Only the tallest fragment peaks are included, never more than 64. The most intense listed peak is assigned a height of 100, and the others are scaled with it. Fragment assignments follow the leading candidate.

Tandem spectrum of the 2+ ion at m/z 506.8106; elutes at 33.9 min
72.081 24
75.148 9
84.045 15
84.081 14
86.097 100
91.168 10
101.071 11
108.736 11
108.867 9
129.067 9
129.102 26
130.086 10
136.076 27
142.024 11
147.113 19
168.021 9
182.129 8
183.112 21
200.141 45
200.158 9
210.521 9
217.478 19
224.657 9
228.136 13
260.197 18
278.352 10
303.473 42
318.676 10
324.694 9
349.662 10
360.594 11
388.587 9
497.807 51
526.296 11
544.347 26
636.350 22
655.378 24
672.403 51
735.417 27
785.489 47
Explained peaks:
72.081 immonium V
84.045 immonium Q-NH3
84.081 immonium K-NH3
86.097 immonium L/I
101.071 a1
129.102 y1-H2O
130.086 y1-NH3
147.113 y1
200.141 a2
228.136 b2
260.197 y2
497.807 p-H2O++
544.347 y5
636.350 b6-H2O
655.378 y6-NH3
672.403 y6
735.417 b7-H2O
785.489 y7
Potential peptides:
* QVIQNAVIK [secure, 99%]
Modified residues: none | Elemental formula: C45H81N13O13 | Theoretical neutral mass: 1011.6077 Da | Error: -1.0 ppm | Matched intensity: 66% | Cleavages seen: 5 of 8 | Measured neutral mass: 1011.607 Da | Residues the ladder does not order: Q1-V2, N5-V7

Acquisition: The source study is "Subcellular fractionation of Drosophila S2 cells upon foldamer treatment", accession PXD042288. Material from Drosophila melanogaster was analysed. Experimental condition: material: cultured cells; medium: Schneider's Drosophila medium; time: 48 h. Enzyme used for proteolysis: trypsin. Spectra from Q Exactive HF, fragmentation method HCD.